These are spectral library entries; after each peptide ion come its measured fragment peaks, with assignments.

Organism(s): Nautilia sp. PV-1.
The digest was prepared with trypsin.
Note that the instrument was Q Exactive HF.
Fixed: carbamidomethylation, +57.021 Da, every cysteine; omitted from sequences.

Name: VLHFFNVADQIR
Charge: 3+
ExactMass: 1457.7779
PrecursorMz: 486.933
mass_to_charge: [110.071, 120.081, 129.102, 136.075, 158.092, 175.119, 178.086, 185.165, 187.071, 214.044, 244.092, 251.150, 271.175, 285.134, 288.202, 308.682, 315.129, 350.218, 357.191, 371.188, 379.701, 398.217, 399.234, 406.725, 415.240, 416.261, 497.285, 514.259, 531.287, 546.245, 585.296, 602.324, 644.355, 659.326, 680.351, 701.389, 713.378, 730.403, 758.397, 857.467]
intensity: [17, 28, 12, 11, 7, 24, 5, 5, 5, 20, 10, 8, 9, 12, 12, 8, 7, 25, 12, 7, 7, 7, 6, 24, 6, 51, 14, 6, 96, 11, 5, 100, 17, 6, 6, 7, 9, 9, 45, 11]
label: ["imm(H)", "imm(F)", null, null, "y1-NH3", "y1", null, "a2", "int. AD", null, "int. DQ", "int. LH", "y2-NH3", "int. HF", "y2", null, "int. ADQ", "b3", null, "b6-NH3++", "b6++", "int. LHF", "y3-NH3", null, null, "y3", "b4", "y4-NH3", "y4", "int. HFFN", "y5-NH3", "y5", "b5", null, null, "y6", null, "a6", "b6", "b7"]
How sure: 0.99

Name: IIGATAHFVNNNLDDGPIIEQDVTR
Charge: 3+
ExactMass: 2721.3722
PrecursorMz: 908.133
mass_to_charge: [136.075, 175.119, 183.149, 199.180, 211.144, 227.175, 229.093, 268.164, 276.166, 284.196, 375.235, 438.208, 490.261, 535.795, 570.286, 585.276, 618.318, 683.866, 684.346, 747.360, 751.345, 811.449, 860.446, 910.513, 973.525, 1024.556, 1026.477, 1070.584, 1127.605, 1138.600, 1139.578, 1242.632, 1248.598, 1252.633, 1339.646, 1340.632, 1357.657, 1365.716, 1652.796, 1654.807]
intensity: [6, 17, 28, 94, 18, 22, 7, 7, 15, 6, 20, 7, 14, 31, 6, 15, 42, 16, 7, 100, 7, 9, 92, 22, 14, 7, 16, 53, 49, 14, 6, 37, 14, 18, 6, 12, 57, 7, 13, 6]
label: [null, "y1", "int. PI-CO", "a2", "int. PI", "b2", "int. NN", "int. GPI", "y2", "b3", "y3", null, "y4", "y9++", null, null, "y5", null, null, "y6", null, "b8", "y7", "b9", "y8", "b10", null, "y9", "y10", "b11", null, "y11", "y23++", "b12", "y12-H2O", "y12-NH3", "y12", "b13", "b16", null]
How sure: 0.99

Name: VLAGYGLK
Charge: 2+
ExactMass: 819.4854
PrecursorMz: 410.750
mass_to_charge: [114.091, 120.081, 129.102, 130.086, 136.075, 143.117, 147.112, 183.112, 185.164, 197.128, 201.123, 213.159, 216.234, 216.249, 216.259, 216.269, 221.091, 258.145, 260.196, 278.113, 303.327, 317.217, 321.154, 349.150, 360.190, 361.187, 363.201, 417.211, 434.239, 462.233, 476.265, 480.281, 537.302, 545.306, 547.322, 563.258, 590.327, 591.288, 608.338, 721.422]
intensity: [5, 11, 15, 7, 16, 2, 16, 8, 84, 2, 18, 21, 7, 4, 4, 2, 6, 2, 9, 6, 2, 20, 4, 16, 4, 2, 5, 6, 20, 6, 5, 9, 22, 5, 4, 3, 6, 9, 100, 32]
label: [null, null, "y1-H2O", "y1-NH3", "imm(Y)", null, "y1", null, "a2", null, null, "b2", null, null, null, null, "int. GY", null, "y2", "int. GYG", null, "y3", null, "int. AGYG", null, null, null, null, null, null, null, "y4", "y5", null, null, null, null, null, "y6", "y7"]
How sure: 0.99

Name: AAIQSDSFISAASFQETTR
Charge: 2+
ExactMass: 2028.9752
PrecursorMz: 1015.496
mass_to_charge: [153.089, 175.119, 214.268, 242.149, 256.165, 331.124, 377.214, 445.996, 634.315, 781.381, 868.414, 939.453, 1010.487, 1097.521, 1210.601, 1357.661, 1358.673, 1444.699, 1559.730, 1560.721, 1646.768]
intensity: [5, 6, 73, 22, 17, 7, 15, 6, 16, 9, 36, 29, 34, 100, 41, 16, 16, 18, 7, 9, 33]
label: [null, "y1", null, "int. IQ", "b3", "int. QSD", "y3", null, "y5", "y6", "y7", "y8", "y9", "y10", "y11", "y12", "y12 iso1", "y13", "y14", "y14 iso1", "y15"]
How sure: 0.99

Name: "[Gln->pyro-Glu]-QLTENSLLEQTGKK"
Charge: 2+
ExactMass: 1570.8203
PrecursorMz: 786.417
mass_to_charge: [102.055, 129.102, 130.086, 147.113, 186.124, 202.082, 213.087, 225.123, 231.097, 244.092, 287.171, 298.176, 308.160, 326.171, 332.229, 345.140, 433.276, 437.202, 455.214, 544.309, 559.313, 561.335, 569.254, 623.835, 638.277, 656.288, 665.845, 672.366, 674.359, 690.377, 751.361, 777.408, 777.907, 803.461, 916.544, 1003.576, 1099.606, 1100.598, 1117.620, 1246.662]
intensity: [9, 18, 9, 21, 10, 12, 14, 9, 27, 10, 9, 9, 17, 50, 20, 20, 31, 28, 14, 11, 25, 31, 16, 11, 46, 59, 8, 12, 15, 59, 22, 18, 30, 100, 56, 70, 8, 20, 55, 16]
label: ["imm(E)", "y1-H2O", "y1-NH3", "y1", "int. GK", "int. NS", "int. TE-H2O", "b2", "int. TE", "int. EN", "int. TGK", "a3", "b3-H2O", "b3", "y3", "int. TEN", "y4", "b4-H2O", "b4", "y5-NH3", "y10++", "y5", "b5", "y11++", "b6-H2O", "b6", "y12-NH3++", "y6-H2O", "y12++", "y6", "b7-H2O", "prec-H2O++", "prec-NH3++", "y7", "y8", "y9", "y10-H2O", "y10-NH3", "y10", "y11"]
How sure: 0.99

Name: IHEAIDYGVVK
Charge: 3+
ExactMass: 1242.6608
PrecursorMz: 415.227
mass_to_charge: [110.071, 129.102, 130.086, 136.075, 147.112, 157.097, 166.061, 169.133, 214.828, 221.092, 228.170, 234.123, 246.181, 251.102, 251.150, 267.108, 268.662, 301.175, 320.134, 320.159, 333.174, 336.118, 338.145, 344.976, 345.248, 366.140, 380.192, 402.270, 423.234, 435.185, 451.228, 504.290, 564.313, 565.333, 566.256, 568.290, 601.345, 665.342, 679.339, 680.358]
intensity: [8, 27, 15, 100, 33, 6, 12, 7, 13, 8, 7, 13, 44, 22, 51, 7, 12, 6, 9, 12, 11, 17, 9, 25, 9, 23, 54, 51, 8, 6, 61, 9, 11, 22, 9, 8, 10, 7, 18, 25]
label: ["imm(H)", "y1-H2O", "y1-NH3", "imm(Y)", "y1", "int. GV", null, null, null, "int. YG", "y2-H2O", null, "y2", null, "b2", "int. HE", null, null, "int. HEA-H2O", "int. YGV", null, "int. DYG", "int. HEA", null, "y3", null, "b3", "y4", "a4", "int. DYGV", "b4", null, "b5", "y5", null, null, null, null, "b6", "y6"]
How sure: 0.99